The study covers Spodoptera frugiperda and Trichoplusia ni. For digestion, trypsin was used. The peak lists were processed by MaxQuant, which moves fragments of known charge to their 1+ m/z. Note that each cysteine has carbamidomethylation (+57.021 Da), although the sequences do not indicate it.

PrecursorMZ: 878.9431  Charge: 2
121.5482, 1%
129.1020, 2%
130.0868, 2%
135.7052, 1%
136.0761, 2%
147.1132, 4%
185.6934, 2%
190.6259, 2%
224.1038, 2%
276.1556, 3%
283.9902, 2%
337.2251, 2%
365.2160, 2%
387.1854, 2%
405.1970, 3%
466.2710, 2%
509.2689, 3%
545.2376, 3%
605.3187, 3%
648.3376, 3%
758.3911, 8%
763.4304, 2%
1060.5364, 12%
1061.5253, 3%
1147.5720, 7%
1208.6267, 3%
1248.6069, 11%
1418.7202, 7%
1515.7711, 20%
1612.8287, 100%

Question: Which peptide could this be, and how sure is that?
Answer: GSPPGLTSPLNMSIEEK
Reliability: 0.99

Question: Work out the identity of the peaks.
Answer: y1-H2O at 129.1020; y1-NH3 at 130.0868; y1 at 147.1132; b3-H2O at 224.1038; y2 at 276.1556; internal-PPGL at 365.2160; y3-H2O at 387.1854; y3 at 405.1970; b6 at 509.2689; y5 at 605.3187; y14(2+) at 758.3911; y9 at 1060.5364; y10 at 1147.5720; y11 at 1248.6069; y13 at 1418.7202; y14 at 1515.7711; y15 at 1612.8287

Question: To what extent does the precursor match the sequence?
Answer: Expected m/z 878.9429; deviation +0.2 ppm.

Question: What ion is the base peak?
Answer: The peak at m/z 1612.8287 is the ion y15, which here means the last 15 residues (PPGLTSPLNMSIEEK), charge 1+.

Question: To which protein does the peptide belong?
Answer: Polyadenylate-binding protein 2 (LOC118265747, A0A9R0CZF2, Spodoptera frugiperda), residues 75 to 91; it is shared, with other genes numbering 2.

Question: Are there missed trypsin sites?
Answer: Missed cleavages: none.